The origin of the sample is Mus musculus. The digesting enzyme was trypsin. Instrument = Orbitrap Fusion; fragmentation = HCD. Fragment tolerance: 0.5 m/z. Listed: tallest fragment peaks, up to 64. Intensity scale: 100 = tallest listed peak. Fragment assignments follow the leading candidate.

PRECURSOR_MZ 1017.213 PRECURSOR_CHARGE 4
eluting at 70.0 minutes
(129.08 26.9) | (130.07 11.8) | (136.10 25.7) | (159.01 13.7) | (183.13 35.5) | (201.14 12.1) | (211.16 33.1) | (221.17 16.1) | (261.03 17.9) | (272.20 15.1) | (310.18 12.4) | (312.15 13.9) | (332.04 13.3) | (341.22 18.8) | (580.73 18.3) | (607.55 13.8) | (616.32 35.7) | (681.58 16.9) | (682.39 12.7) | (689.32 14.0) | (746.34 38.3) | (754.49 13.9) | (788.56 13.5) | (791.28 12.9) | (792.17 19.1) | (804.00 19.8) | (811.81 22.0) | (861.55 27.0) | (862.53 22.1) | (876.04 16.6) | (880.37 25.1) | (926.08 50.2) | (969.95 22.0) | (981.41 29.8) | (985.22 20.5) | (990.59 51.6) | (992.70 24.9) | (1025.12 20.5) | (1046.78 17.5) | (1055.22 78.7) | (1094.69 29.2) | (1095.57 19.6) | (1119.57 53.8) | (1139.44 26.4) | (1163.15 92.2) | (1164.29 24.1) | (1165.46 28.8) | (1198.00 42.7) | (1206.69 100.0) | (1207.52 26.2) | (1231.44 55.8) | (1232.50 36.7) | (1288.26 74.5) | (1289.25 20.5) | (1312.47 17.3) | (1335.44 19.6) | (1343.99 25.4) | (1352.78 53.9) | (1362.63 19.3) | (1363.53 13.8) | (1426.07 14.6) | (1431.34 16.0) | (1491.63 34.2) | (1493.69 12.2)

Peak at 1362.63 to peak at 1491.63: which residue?
The spacing comes out at 129.00. That corresponds to glutamate (E), residue mass 129.04.

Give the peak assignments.
- y7, 880.37
- y8 +T, 981.41
- y9 +L, 1094.69
- y10 +A, 1165.46
- y13 2+ +LQT, 754.49
- y14 2+ +D, 811.81
- y15 2+ +V, 861.55
- y16 2+ +E, 926.08
- y17 2+ +E, 990.59
- y18 2+ +E, 1055.22
- y19 2+ +E, 1119.57
- y20 2+ +S, 1163.15
- y21 2+ +S, 1206.69
- y22 2+ +Y, 1288.26
- y23 2+ +E, 1352.78
- b10 2+, 580.73
- b11 +A, 1231.44
- b11 2+, 616.32
- b12 +M, 1362.63
- b12 2+, 681.58
- b13 +E, 1491.63
- b13 2+, 746.34
- imm(Y), 136.10
- y9 isotope, 1095.57
- b11 isotope, 1232.50
- b12 isotope, 1363.53

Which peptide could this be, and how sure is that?
- KGELMENDQDAMEYSSEEEEVDLQTALTGYQTKQR (prob. 99%)

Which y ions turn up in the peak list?
y7, y8, y9, y10, y13, y14, y15, y16, y17, y18, y19, y20, y21, y22 and y23.

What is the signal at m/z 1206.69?
Identity of m/z 1206.69: y21 2+ - the last 21 residues (SSEEEEVDLQTALTGYQTKQR), charge 2+.